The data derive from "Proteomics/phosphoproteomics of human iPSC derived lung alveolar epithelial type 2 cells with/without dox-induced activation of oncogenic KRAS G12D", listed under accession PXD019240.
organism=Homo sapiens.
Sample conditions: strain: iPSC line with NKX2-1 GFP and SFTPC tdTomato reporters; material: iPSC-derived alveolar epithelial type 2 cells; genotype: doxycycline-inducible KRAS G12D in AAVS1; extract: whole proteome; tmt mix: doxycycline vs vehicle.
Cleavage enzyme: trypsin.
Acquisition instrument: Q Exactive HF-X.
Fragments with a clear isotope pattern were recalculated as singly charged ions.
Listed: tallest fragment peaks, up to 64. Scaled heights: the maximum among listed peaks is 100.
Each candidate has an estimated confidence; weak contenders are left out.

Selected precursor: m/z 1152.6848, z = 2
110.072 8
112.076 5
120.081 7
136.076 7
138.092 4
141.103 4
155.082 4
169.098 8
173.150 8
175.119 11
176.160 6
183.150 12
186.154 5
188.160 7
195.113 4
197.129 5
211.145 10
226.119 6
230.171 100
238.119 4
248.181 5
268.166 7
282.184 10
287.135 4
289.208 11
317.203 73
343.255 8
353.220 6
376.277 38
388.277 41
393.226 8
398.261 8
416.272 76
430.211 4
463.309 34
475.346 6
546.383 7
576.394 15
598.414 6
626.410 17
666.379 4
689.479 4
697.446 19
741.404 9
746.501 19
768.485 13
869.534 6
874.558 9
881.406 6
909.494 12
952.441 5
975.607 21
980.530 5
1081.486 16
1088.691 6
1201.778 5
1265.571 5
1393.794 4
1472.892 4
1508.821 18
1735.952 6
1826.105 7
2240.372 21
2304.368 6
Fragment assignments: internal PL-CO = 183.150, internal VP = 197.129, internal PL = 211.145, tag ion = 230.171, internal PLA = 282.184, internal TQG = 287.135, a1 = 289.208, b1 = 317.203, internal PLAA = 353.220, y1 = 376.277, a2 = 388.277, b2-H2O = 398.261, b2 = 416.272, y2 = 463.309, y3 = 576.394, a4 = 598.414, b4 = 626.410, y4 = 689.479, b5 = 697.446, y5 = 746.501, b6 = 768.485, b7 = 869.534, y6 = 874.558, y7 = 975.607, y8 = 1088.691, y9 = 1201.778, y12-CH4SO = 1472.892, p = 2304.368
Sequence: [TMT6plex]-SVPLAATSM[Oxidation]LITQGLISK[TMT6plex] [confident]
Mods: a TMT 6/10/11-plex tag on the N-terminus, oxidation on M9 and a TMT 6/10/11-plex tag on K18
Error: +0.5 ppm
Backbone bonds with an ion: 15 of 17
Observed mass: 2303.355 Da
Order taken from the database: P3-L4, S8-M9